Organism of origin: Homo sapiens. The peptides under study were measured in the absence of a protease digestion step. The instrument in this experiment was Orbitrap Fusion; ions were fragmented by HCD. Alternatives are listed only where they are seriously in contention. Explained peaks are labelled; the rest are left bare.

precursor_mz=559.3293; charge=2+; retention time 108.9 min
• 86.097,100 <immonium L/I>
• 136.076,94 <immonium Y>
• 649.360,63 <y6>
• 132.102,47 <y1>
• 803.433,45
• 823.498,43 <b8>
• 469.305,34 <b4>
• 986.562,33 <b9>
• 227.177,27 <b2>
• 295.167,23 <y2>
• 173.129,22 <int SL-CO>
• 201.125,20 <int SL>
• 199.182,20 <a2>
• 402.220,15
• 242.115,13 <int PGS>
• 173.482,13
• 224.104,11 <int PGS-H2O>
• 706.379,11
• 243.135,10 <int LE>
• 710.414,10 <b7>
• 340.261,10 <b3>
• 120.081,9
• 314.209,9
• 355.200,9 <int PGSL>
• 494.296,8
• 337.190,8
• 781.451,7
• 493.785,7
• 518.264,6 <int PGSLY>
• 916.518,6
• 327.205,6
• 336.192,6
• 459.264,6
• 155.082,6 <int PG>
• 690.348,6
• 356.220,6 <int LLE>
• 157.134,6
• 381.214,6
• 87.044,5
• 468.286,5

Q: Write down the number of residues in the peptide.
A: Length: 10 residues.

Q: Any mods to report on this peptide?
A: No, nothing to report.

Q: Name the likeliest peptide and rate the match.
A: LLLEPGSLYI - 99%

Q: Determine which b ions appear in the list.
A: b2, b3, b4, b7, b8 and b9.

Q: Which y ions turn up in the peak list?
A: y1, y2 and y6.

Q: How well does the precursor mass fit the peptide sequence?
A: Using the theoretical m/z of 559.3288, one obtains an error of +0.9 ppm.

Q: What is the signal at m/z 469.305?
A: m/z 469.305 is labelled b4, which refers to the first 4 residues (LLLE), charge 1+.